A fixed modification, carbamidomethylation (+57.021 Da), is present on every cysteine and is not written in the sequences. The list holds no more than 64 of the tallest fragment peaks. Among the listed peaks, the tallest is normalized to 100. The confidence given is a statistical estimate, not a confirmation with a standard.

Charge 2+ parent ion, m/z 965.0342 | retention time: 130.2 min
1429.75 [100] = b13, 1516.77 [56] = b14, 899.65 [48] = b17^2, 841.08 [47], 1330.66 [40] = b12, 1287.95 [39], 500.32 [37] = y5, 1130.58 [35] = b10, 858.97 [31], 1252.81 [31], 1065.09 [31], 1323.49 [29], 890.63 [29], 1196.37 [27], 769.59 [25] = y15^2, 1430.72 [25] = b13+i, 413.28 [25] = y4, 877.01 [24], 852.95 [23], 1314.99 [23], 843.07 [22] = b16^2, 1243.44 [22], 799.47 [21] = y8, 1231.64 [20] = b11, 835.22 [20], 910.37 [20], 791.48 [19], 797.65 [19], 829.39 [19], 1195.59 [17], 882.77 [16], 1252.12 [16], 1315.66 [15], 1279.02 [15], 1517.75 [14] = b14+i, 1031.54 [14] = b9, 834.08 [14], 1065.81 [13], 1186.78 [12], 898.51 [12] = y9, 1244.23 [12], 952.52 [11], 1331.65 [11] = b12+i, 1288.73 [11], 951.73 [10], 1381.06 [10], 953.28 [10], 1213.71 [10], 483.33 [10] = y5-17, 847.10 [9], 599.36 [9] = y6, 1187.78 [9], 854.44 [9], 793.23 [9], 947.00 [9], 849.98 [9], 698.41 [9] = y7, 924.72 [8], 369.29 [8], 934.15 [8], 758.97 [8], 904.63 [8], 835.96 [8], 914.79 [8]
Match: YIDPEKGDIVTVVSPALL
Match probability: 99%
Calculated mass: 1928.0506 Da | Share of listed intensity explained: 41% | Bond coverage: 9 of 17 | Protein: Cadherin-13 (CDH13, P55290) | Observed mass: 1928.054 Da | Order taken from the database: Y1-D3, P4-I9, P15-A16

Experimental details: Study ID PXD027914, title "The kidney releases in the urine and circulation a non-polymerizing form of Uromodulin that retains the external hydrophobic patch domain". The sample originates from Homo sapiens. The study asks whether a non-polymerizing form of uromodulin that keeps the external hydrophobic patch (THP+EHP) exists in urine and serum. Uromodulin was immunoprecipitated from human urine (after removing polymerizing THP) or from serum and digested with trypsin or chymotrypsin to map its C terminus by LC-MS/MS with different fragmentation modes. The sample: method: Orbitrap Fusion Lumos, chymotrypsin digest, CID. Proteolysis was carried out with chymotrypsin. The data were collected using CID fragmentation. Fragment m/z values are accurate only to about 0.5.